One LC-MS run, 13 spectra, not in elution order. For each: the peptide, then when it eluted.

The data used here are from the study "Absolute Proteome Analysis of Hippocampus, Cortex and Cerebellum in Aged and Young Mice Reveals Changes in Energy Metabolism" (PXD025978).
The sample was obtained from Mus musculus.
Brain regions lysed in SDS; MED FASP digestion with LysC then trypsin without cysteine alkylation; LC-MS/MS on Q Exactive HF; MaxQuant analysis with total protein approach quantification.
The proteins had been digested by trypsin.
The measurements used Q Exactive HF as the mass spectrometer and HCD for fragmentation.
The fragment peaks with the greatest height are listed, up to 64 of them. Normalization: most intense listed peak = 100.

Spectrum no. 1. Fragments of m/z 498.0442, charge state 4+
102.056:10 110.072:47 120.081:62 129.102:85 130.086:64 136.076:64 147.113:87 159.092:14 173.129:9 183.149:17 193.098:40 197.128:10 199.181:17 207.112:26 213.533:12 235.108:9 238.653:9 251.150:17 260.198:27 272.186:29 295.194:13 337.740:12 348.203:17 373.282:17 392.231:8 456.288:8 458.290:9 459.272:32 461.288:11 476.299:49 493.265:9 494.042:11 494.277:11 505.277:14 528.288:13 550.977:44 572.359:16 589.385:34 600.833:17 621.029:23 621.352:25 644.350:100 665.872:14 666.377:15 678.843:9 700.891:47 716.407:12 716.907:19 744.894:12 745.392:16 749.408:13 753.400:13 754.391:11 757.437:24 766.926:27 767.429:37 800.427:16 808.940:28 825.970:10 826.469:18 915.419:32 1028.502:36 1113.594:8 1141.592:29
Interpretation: KPIHLISSSDRPGLDLLK
How sure: near certain, 99%
Peak identities: imm(H) = 110.072 | y_1-H2O = 129.102 | y_1-NH3 = 130.086 | y_1 = 147.113 | b_4(2+) = 238.653 | int IH = 251.150 | y_2 = 260.198 | b_5(2+) = 295.194 | int PIH = 348.203 | y_3 = 373.282 | y_8(2+) = 456.288 | b_4-H2O = 458.290 | b_4-NH3 = 459.272 | int PIHL = 461.288 | b_4 = 476.299 | y_15(3+) = 550.977 | b_5-NH3 = 572.359 | b_5 = 589.385 | y_11(2+) = 600.833 | y_17(3+) = 621.029 | y_12(2+) = 644.350 | b_12(2+) = 666.377 | y_13(2+) = 700.891 | y_14(2+) = 757.437 | b_15-NH3(2+) = 800.427 | b_15(2+) = 808.940 | y_15(2+) = 825.970 | y_15(2+) iso1 = 826.469
RT (min): 66.6

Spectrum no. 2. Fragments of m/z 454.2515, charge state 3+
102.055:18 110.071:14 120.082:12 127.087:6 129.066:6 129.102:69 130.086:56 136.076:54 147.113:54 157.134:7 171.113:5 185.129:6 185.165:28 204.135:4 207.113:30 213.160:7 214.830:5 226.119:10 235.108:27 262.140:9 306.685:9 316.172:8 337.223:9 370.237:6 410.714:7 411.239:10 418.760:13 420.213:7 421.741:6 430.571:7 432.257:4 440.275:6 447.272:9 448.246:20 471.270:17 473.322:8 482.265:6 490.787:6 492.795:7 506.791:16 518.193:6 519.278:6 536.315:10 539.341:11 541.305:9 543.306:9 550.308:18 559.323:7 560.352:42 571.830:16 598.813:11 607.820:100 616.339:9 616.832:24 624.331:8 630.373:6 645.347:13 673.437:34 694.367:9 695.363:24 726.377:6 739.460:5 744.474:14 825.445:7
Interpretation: ERLGRMVVASDK
How sure: near certain, 99%
Peak identities: a_1 = 102.055 | y_1-H2O = 129.102 | y_1-NH3 = 130.086 | y_1 = 147.113 | y_2 = 262.140 | b_5(2+) = 306.685 | y_11(3+) = 411.239 | y_4 = 420.213 | b_7(2+) = 421.741 | prec-H2O(3+) = 448.246 | b_8(2+) = 471.270 | b_9(2+) = 506.791 | y_5 = 519.278 | b_10-H2O(2+) = 541.305 | b_10(2+) = 550.308 | b_11-H2O(2+) = 598.813 | b_11(2+) = 607.820 | b_6-NH3 = 726.377 | b_7-NH3 = 825.445
RT (min): 30.0

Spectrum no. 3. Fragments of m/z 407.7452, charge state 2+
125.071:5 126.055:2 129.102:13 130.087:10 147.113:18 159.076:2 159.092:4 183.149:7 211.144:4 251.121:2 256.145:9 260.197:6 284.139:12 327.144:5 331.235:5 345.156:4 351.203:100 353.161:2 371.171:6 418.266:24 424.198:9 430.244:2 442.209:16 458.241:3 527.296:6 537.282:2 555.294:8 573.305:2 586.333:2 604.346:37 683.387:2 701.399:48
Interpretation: IPWSALK
How sure: near certain, 99%
Peak identities: y_1-H2O = 129.102 | y_1-NH3 = 130.087 | y_1 = 147.113 | int SA = 159.076 | imm(W) = 159.092 | a_2 = 183.149 | b_2 = 211.144 | int PW-CO = 256.145 | y_2 = 260.197 | int PW = 284.139 | int WSA-H2O = 327.144 | y_3 = 331.235 | int WSA = 345.156 | y_6(2+) = 351.203 | int PWS-H2O = 353.161 | int PWS = 371.171 | y_4 = 418.266 | int PWSA = 442.209 | int WSAL = 458.241 | a_5 = 527.296 | b_5-H2O = 537.282 | b_5 = 555.294 | y_5-H2O = 586.333 | y_5 = 604.346 | y_6-H2O = 683.387 | y_6 = 701.399
RT (min): 62.6

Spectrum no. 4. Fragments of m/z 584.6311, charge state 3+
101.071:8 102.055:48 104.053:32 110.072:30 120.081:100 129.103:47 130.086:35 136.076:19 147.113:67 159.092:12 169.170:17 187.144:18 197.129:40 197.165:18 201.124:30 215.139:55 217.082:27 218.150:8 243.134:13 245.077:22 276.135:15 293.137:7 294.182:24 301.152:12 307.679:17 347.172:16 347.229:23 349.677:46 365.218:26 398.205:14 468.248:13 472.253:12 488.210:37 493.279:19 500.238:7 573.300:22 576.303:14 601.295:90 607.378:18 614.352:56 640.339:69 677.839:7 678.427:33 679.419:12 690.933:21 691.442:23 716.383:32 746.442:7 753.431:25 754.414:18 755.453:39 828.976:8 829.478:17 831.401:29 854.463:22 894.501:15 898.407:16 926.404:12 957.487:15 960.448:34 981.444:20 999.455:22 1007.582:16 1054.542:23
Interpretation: DESRLPPCTIFQAFK
How sure: near certain, 99%
Peak identities: imm(Q) = 101.071 | imm(E) = 102.055 | imm(F) = 120.081 | y_1-H2O = 129.103 | y_1-NH3 = 130.086 | y_1 = 147.113 | int TI-CO = 187.144 | int TI-H2O = 197.129 | int TI = 215.139 | a_2 = 217.082 | b_2 = 245.077 | int FQ = 276.135 | y_2 = 294.182 | b_5(2+) = 301.152 | int FQA = 347.172 | b_6(2+) = 349.677 | y_3 = 365.218 | b_7(2+) = 398.205 | b_4 = 488.210 | y_4 = 493.279 | b_9(2+) = 500.238 | a_5 = 573.300 | y_10(2+) = 576.303 | b_5 = 601.295 | y_5 = 640.339 | y_6 = 753.431 | y_13(2+) = 754.414 | b_8 = 898.407 | y_8 = 957.487 | b_9-H2O = 981.444 | b_9 = 999.455 | y_9 = 1054.542
RT (min): 99.2

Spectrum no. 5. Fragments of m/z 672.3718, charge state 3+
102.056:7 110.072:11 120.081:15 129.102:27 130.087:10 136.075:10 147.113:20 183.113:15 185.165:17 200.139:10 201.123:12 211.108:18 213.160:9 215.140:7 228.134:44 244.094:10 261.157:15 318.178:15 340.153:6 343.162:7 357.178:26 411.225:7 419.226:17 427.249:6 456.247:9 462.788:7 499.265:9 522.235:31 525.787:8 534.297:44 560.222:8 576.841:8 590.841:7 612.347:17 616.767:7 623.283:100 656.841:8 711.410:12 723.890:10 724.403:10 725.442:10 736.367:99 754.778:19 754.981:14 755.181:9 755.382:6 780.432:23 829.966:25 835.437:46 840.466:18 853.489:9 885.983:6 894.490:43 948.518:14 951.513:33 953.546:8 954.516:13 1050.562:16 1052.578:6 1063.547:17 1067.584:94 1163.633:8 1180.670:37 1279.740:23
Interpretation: LNEVIRQVDIVITCTGNK
How sure: near certain, 99%
Peak identities: imm(E) = 102.056 | y_1-H2O = 129.102 | y_1-NH3 = 130.087 | y_1 = 147.113 | int VI-CO = 185.165 | a_2 = 200.139 | b_2-NH3 = 211.108 | int VI = 213.160 | int IT = 215.140 | b_2 = 228.134 | int NE = 244.094 | y_2 = 261.157 | y_3 = 318.178 | b_3-NH3 = 340.153 | int NEV = 343.162 | b_3 = 357.178 | y_4 = 419.226 | b_7(2+) = 427.249 | b_4 = 456.247 | int RQVD = 499.265 | y_5 = 522.235 | b_9-NH3(2+) = 525.787 | b_9(2+) = 534.297 | b_10(2+) = 590.841 | y_6 = 623.283 | y_13(2+) = 723.890 | y_7 = 736.367 | y_14(2+) = 780.432 | y_15(2+) = 829.966 | y_8 = 835.437 | b_15-H2O(2+) = 840.466 | b_7 = 853.489 | y_16-NH3(2+) = 885.983 | y_16(2+) = 894.490 | y_9 = 948.518 | y_17(2+) = 951.513 | b_9-NH3 = 1050.562 | y_10 = 1063.547 | b_9 = 1067.584 | b_10 = 1180.670 | b_11 = 1279.740
RT (min): 90.5

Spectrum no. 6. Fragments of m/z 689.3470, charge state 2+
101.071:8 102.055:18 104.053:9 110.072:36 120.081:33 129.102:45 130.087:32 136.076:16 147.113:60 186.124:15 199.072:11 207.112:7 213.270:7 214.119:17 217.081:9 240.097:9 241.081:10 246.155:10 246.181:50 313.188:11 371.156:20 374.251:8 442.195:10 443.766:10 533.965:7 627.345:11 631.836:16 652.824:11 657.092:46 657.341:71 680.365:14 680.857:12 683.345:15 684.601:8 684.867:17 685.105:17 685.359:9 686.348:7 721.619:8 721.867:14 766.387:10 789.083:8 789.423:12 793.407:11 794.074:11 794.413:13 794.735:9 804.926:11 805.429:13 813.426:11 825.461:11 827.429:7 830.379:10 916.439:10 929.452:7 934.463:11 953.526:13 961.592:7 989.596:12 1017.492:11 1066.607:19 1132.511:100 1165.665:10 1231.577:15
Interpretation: DRLELWCTDVK
How sure: near certain, 98%
Peak identities: imm(E) = 102.055 | y_1-H2O = 129.102 | y_1-NH3 = 130.087 | y_1 = 147.113 | y_2 = 246.181 | b_5 = 627.345 | y_10(2+) = 631.836 | b_6 = 813.426 | b_7 = 916.439 | b_8 = 1017.492 | b_9 = 1132.511 | b_10 = 1231.577
Likely interfering peptide: NVVLQTLEGHLR/2 at m/z 689.90, with b_2 = 214.119 | b_3 = 313.188 | y_7 = 825.461 | y_9 = 1066.607 | y_10 = 1165.665
RT (min): 76.0

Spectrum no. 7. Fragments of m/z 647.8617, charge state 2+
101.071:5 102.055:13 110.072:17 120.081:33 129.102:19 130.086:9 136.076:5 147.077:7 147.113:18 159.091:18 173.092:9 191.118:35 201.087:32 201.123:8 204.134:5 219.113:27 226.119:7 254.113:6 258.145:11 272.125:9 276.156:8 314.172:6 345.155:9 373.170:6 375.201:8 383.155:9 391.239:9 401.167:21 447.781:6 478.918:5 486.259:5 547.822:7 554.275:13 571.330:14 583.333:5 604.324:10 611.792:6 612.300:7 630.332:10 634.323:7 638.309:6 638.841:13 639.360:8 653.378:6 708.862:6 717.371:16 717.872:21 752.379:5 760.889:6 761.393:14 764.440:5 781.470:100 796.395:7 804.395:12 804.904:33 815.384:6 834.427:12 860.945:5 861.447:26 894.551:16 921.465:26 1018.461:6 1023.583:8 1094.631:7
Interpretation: EAAELPLGPRNK
How sure: near certain, 99%
Peak identities: a_1 = 102.055 | y_1-H2O = 129.102 | y_1-NH3 = 130.086 | y_1 = 147.113 | a_2 = 173.092 | b_2 = 201.087 | b_3-H2O = 254.113 | b_3 = 272.125 | int AEL = 314.172 | a_4 = 373.170 | b_4-H2O = 383.155 | y_7(2+) = 391.239 | b_4 = 401.167 | y_8(2+) = 447.781 | y_10(2+) = 547.822 | y_5 = 571.330 | y_11(2+) = 583.333 | y_7-NH3 = 764.440 | y_7 = 781.470 | y_8 = 894.551 | y_9 = 1023.583 | y_10 = 1094.631
RT (min): 45.4

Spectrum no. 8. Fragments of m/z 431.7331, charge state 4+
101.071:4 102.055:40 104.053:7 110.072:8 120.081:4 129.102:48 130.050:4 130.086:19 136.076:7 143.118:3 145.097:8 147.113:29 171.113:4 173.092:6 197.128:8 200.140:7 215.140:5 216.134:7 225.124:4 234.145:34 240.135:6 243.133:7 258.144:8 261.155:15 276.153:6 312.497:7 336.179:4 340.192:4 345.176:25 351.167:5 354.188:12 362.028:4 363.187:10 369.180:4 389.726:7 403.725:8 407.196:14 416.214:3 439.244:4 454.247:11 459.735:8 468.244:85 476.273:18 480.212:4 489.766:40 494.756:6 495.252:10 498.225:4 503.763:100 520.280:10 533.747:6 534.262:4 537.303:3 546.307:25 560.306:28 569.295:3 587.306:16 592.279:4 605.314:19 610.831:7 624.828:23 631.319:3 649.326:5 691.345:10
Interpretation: ERRQHVEAIELESK
How sure: near certain, 99%
Peak identities: imm(Q) = 101.071 | a_1 = 102.055 | imm(H) = 110.072 | y_1-H2O = 129.102 | y_1-NH3 = 130.086 | y_1 = 147.113 | y_3-H2O(2+) = 173.092 | int IE-CO = 215.140 | y_2-H2O = 216.134 | int IE-H2O = 225.124 | y_2 = 234.145 | int IE = 243.133 | b_7(3+) = 312.497 | b_8(3+) = 336.179 | y_3-H2O = 345.176 | b_5(2+) = 354.188 | y_3 = 363.187 | b_6(2+) = 403.725 | b_7(2+) = 468.244 | y_4 = 476.273 | b_8-H2O(2+) = 494.756 | b_8-NH3(2+) = 495.252 | b_8(2+) = 503.763 | b_9(2+) = 560.306 | y_10-NH3(2+) = 569.295 | y_5-H2O = 587.306 | y_5 = 605.314 | b_10(2+) = 624.828
RT (min): 28.3

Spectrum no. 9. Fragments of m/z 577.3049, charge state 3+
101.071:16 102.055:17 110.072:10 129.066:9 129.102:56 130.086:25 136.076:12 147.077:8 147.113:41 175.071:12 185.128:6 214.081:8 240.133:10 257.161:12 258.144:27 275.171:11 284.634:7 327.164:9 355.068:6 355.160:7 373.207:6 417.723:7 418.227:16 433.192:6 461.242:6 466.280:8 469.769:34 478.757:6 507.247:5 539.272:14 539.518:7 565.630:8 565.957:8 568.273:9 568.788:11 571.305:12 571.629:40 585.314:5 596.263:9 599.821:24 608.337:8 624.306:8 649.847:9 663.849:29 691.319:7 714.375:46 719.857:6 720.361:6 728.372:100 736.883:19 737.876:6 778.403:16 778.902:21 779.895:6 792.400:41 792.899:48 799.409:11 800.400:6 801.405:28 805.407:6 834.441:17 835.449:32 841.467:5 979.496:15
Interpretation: (-17.03)-QFRGLQSRIEQEQK
How sure: near certain, 99%
Peak identities: imm(Q) = 101.071 | imm(E) = 102.055 | y_1-H2O = 129.102 | y_1-NH3 = 130.086 | y_1 = 147.113 | y_2-H2O = 257.161 | y_2-NH3 = 258.144 | y_2 = 275.171 | b_8(2+) = 478.757 | prec-H2O(3+) = 571.305 | prec-NH3(3+) = 571.629 | b_5 = 585.314 | b_10(2+) = 599.821 | b_11(2+) = 663.849 | b_12-NH3(2+) = 719.857 | b_12-NH3(2+) iso1 = 720.361 | b_12(2+) = 728.372 | b_13(2+) = 792.400 | b_13(2+) iso1 = 792.899 | b_7 = 800.400
RT (min): 35.8

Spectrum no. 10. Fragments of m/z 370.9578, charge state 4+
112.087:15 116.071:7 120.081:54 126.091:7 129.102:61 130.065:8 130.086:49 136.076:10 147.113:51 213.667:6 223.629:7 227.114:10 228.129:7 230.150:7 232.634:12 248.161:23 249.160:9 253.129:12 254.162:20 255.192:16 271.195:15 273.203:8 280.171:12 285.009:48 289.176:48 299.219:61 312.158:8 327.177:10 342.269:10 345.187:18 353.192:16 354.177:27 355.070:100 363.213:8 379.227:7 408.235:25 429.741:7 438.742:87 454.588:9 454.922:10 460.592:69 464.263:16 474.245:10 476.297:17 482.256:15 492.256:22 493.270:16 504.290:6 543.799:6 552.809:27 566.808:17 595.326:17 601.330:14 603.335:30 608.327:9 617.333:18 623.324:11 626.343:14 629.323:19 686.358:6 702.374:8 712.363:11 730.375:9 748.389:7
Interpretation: TSRFLPRPMFTK
How sure: near certain, 99%
Peak identities: imm(R-NH3) = 112.087 | y_2-NH3(2+) = 116.071 | imm(F) = 120.081 | y_1-H2O = 129.102 | y_1-NH3 = 130.086 | y_1 = 147.113 | y_2-H2O = 230.150 | y_2 = 248.161 | b_3-H2O = 327.177 | b_3 = 345.187 | y_7-H2O(2+) = 429.741 | y_7(2+) = 438.742 | y_11(3+) = 460.592 | a_4 = 464.263 | b_4-H2O = 474.245 | int PRPM = 482.256 | b_4 = 492.256 | int SRFL = 504.290 | b_9(2+) = 543.799 | b_10-H2O(2+) = 608.327 | b_10(2+) = 617.333 | y_5 = 623.324 | int PRPMF = 629.323 | int PRPMFT = 730.375
RT (min): 54.3

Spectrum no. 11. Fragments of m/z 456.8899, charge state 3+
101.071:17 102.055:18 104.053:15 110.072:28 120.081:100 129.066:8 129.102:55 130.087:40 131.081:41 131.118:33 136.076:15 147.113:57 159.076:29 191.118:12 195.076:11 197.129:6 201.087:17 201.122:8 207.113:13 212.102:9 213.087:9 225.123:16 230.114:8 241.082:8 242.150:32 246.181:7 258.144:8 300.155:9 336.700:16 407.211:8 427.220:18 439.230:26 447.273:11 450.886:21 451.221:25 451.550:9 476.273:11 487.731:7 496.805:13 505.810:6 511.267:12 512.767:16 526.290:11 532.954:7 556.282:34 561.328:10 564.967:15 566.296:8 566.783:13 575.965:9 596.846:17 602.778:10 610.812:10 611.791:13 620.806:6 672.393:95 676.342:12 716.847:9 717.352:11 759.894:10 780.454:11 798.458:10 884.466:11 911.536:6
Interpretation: QESFCRLQTEK
How sure: near certain, 99%
Peak identities: a_1 = 101.071 | imm(E) = 102.055 | imm(F) = 120.081 | y_1-H2O = 129.102 | y_1-NH3 = 130.087 | y_1 = 147.113 | a_2 = 230.114 | b_2-NH3 = 241.082 | y_2-H2O = 258.144 | y_7(2+) = 439.230 | prec-H2O(3+) = 450.886 | prec-NH3(3+) = 451.221 | b_8-H2O(2+) = 487.731 | y_8(2+) = 512.767 | y_9(2+) = 556.282 | b_10-H2O(2+) = 602.778 | b_10(2+) = 611.791 | y_10(2+) = 620.806
RT (min): 38.0

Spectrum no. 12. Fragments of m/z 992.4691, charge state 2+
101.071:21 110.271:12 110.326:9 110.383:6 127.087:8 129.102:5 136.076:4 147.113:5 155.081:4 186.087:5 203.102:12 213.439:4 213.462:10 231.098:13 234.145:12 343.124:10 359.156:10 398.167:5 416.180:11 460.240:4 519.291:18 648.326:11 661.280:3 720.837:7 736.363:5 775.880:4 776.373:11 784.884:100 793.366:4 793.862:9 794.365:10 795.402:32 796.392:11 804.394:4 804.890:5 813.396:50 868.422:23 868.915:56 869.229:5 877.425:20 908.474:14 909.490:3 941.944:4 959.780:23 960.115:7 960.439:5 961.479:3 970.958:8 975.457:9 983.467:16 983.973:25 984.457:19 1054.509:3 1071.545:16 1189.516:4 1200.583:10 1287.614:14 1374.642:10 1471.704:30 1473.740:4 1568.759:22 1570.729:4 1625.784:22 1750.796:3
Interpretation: TEQGPPSSEYIFERESK
How sure: near certain, 99%
Peak identities: imm(Q) = 101.071 | int GP-CO = 127.087 | y_1-H2O = 129.102 | imm(Y) = 136.076 | y_1 = 147.113 | int GP = 155.081 | int QG = 186.087 | a_2 = 203.102 | b_2 = 231.098 | y_2 = 234.145 | b_3 = 359.156 | b_4-H2O = 398.167 | b_4 = 416.180 | y_4 = 519.291 | y_5 = 648.326 | int PPSSEY = 661.280 | y_12(2+) = 736.363 | y_13-H2O(2+) = 775.880 | y_13-NH3(2+) = 776.373 | y_13(2+) = 784.884 | y_6 = 795.402 | y_14-H2O(2+) = 804.394 | y_14-NH3(2+) = 804.890 | y_14(2+) = 813.396 | y_15-H2O(2+) = 868.422 | y_15-NH3(2+) = 868.915 | y_15(2+) = 877.425 | y_7 = 908.474 | y_16(2+) = 941.944 | prec-H2O(2+) = 983.467 | prec-H2O(2+) iso1 = 983.973 | y_8-NH3 = 1054.509 | y_8 = 1071.545 | y_9 = 1200.583 | y_10 = 1287.614 | y_11 = 1374.642 | y_12 = 1471.704 | y_13 = 1568.759 | y_14 = 1625.784 | b_15 = 1750.796
RT (min): 54.9

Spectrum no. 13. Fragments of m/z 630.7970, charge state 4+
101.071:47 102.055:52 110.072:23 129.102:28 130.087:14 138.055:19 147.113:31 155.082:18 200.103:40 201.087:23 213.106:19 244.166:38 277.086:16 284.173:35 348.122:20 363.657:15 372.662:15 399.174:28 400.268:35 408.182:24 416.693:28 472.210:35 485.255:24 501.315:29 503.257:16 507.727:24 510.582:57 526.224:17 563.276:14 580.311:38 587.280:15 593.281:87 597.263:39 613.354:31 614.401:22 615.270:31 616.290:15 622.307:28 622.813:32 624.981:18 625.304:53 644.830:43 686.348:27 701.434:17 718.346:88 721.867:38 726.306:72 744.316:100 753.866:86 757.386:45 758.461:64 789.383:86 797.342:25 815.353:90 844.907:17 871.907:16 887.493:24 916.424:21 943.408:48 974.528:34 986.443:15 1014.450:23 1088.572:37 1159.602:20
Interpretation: EEREAEAQAAM(+15.99)EANSEGSLTRPK
How sure: near certain, 99%
Peak identities: imm(Q) = 101.071 | a_1 = 102.055 | y_1-H2O = 129.102 | y_1-NH3 = 130.087 | y_1 = 147.113 | int AQ = 200.103 | int EA = 201.087 | y_2 = 244.166 | int M(+15.99)E = 277.086 | int AM(+15.99)E = 348.122 | b_6-H2O(2+) = 363.657 | b_6(2+) = 372.662 | b_7-H2O(2+) = 399.174 | y_3 = 400.268 | b_7(2+) = 408.182 | b_8(2+) = 472.210 | y_4 = 501.315 | b_9(2+) = 507.727 | b_4-H2O = 526.224 | y_11(2+) = 580.311 | a_5 = 587.280 | b_5-H2O = 597.263 | y_5 = 614.401 | b_5 = 615.270 | y_12(2+) = 644.830 | y_13-CH4SO(2+) = 686.348 | y_6 = 701.434 | y_13(2+) = 718.346 | y_14-CH4SO(2+) = 721.867 | b_6-H2O = 726.306 | b_6 = 744.316 | y_14(2+) = 753.866 | y_15-CH4SO(2+) = 757.386 | y_7 = 758.461 | y_15(2+) = 789.383 | b_7-H2O = 797.342 | b_7 = 815.353 | y_16-NH3(2+) = 844.907 | y_8 = 887.493 | b_8 = 943.408 | y_9 = 974.528 | b_9 = 1014.450 | y_10 = 1088.572 | y_11 = 1159.602
RT (min): 38.4